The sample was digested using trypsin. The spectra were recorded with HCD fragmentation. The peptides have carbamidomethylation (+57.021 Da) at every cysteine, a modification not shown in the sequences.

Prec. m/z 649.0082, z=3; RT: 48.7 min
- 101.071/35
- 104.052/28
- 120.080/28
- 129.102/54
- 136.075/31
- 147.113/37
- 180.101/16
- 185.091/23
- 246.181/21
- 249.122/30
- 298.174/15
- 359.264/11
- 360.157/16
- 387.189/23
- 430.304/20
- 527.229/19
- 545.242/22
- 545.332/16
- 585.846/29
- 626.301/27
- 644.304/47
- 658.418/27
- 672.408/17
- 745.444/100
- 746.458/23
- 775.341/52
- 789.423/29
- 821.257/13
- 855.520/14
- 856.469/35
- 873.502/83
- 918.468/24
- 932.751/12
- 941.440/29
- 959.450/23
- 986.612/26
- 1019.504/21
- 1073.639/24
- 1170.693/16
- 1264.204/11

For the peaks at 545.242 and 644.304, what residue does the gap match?
The spacing of 99.062 matches valine (V), whose residue mass is 99.068.

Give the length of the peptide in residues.
The peptide is 17 residues long.

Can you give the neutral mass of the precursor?
Using (m/z − 1.00728) × 3, the mass is 1944.003 Da.

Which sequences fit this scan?
[Acetyl]-MNKEVMPSIQSLDALVK
Est. probability: 99%

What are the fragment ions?
Imm-Q (101.071); Imm-M (104.052); y1-H2O+ (129.102); y1+ (147.113); int. PS (185.091); y2+ (246.181); y3+ (359.264); int. SLDA (387.189); y4+ (430.304); b4-H2O+ (527.229); b4+ (545.242); y5+ (545.332); y11++ (585.846); b5-H2O+ (626.301); b5+ (644.304); y6+ (658.418); y7+ (745.444); b6+ (775.341); y8-NH3+ (856.469); y8+ (873.502); b8-H2O+ (941.440); b8+ (959.450); y10+ (1073.639); y11+ (1170.693)

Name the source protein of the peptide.
Gastrokine-1 (GKN1, Q9NS71), residues 86 to 102.

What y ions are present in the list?
y1, y2, y3, y4, y5, y6, y7, y8, y10 and y11.